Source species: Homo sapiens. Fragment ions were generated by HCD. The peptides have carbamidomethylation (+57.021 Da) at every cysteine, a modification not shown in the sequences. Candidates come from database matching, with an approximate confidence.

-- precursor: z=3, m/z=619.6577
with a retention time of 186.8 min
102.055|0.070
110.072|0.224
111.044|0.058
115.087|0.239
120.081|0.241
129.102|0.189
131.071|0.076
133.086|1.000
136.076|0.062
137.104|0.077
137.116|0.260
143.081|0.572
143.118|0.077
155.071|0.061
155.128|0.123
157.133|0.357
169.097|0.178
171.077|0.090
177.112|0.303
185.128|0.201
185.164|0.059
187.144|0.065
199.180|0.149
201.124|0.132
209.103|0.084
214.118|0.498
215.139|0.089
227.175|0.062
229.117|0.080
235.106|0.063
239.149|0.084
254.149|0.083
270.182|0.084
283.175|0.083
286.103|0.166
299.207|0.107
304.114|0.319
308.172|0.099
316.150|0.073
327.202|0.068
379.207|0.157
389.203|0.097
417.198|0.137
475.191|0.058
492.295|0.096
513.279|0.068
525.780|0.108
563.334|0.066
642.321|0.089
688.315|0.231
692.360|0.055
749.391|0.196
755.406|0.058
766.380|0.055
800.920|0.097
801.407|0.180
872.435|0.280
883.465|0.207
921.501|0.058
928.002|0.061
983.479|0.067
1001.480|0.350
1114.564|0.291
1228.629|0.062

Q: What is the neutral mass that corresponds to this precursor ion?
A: Neutral mass: 1855.951 Da; formula: (m/z − 1.00728) × 3.

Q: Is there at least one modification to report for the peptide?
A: None to report.

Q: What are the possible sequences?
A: AAAITSDILEALGRDGHF
Confidence in the match: 99%

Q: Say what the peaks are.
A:
b2	143.081
b3	214.118
y9	1001.480
int(TSD)	304.114
y10	1114.564
y8	872.435
imm F	120.081
a2	115.087
y6	688.315
imm H	110.072
b15^2	749.391
int(TSD-H2O)	286.103
int(ITSD)	417.198
a4	299.207
y5^2	316.150
imm E	102.055
b4	327.202
y4	475.191

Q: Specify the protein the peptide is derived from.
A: Periostin (POSTN, Q15063), residues 252 to 269.

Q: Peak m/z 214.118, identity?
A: m/z 214.118: b3, the first 3 residues (AAA), charge 1+.